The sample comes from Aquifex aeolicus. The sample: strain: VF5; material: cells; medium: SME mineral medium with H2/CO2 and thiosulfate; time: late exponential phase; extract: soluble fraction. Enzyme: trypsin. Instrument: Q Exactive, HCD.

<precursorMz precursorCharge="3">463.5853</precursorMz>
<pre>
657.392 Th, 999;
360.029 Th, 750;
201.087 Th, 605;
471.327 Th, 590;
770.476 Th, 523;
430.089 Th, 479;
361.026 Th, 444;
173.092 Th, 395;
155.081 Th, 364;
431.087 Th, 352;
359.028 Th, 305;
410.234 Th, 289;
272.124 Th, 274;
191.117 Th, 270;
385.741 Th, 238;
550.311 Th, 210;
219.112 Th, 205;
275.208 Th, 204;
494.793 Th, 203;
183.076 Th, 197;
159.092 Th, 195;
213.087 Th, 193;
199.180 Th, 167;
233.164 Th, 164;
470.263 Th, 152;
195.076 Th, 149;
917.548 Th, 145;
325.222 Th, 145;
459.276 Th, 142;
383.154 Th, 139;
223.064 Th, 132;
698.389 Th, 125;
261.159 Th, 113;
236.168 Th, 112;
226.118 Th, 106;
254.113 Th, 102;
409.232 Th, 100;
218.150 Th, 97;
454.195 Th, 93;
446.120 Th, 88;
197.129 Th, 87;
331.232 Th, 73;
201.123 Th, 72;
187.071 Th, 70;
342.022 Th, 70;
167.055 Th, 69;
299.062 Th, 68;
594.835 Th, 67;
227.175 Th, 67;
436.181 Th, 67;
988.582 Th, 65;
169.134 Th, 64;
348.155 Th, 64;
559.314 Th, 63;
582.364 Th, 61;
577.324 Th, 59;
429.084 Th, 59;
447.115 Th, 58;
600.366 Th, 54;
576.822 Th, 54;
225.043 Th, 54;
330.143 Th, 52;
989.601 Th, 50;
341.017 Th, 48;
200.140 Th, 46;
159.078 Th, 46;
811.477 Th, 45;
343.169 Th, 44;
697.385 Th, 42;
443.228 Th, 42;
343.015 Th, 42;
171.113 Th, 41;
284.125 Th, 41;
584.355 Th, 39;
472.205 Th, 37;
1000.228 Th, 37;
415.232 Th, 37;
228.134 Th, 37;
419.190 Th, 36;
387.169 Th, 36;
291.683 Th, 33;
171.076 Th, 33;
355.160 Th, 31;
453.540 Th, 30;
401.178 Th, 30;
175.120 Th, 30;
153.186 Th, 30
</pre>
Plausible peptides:
  EAAEAFLGEPVKK [very high]
Modified residues: none
Elemental formula: C63H101N15O20
Calculated mass: 1387.7347 Da
Share of listed intensity explained: 53%
Protein match: Chaperone protein DnaK (dnaK, O67118)
Residues: 129-141
Neutral mass: 1387.734 Da
Residues the ladder does not order: E1-A2, P10-V11
Interpreted peaks: 275.208 -> y2 +KK, 471.327 -> y4 +PV, 236.168 -> y4^2, 600.366 -> y5 +E, 657.392 -> y6 +G, 770.476 -> y7 +L, 385.741 -> y7^2, 917.548 -> y8 +F, 459.276 -> y8^2, 988.582 -> y9 +A, 494.793 -> y9^2, 559.314 -> y10^2 +E, 594.835 -> y11^2 +A, 201.087 -> b2 +EA, 272.124 -> b3 +A, 472.205 -> b5 +EA, 582.364 -> y5-H2O, 291.683 -> y5-H2O^2, 550.311 -> y10-H2O^2, 183.076 -> b2-H2O, 254.113 -> b3-H2O, 383.154 -> b4-H2O, 454.195 -> b5-H2O, 173.092 -> a2, 169.134 -> internal PV-CO, 171.113 -> internal LG, 187.071 -> internal GE, 191.117 -> internal AF-CO, 197.129 -> internal PV, 219.112 -> internal AF, 233.164 -> internal FL-CO, 261.159 -> internal FL, 284.125 -> internal GEP, 325.222 -> internal PVK, 330.143 -> internal EAF-H2O, 348.155 -> internal EAF, 419.190 -> internal AEAF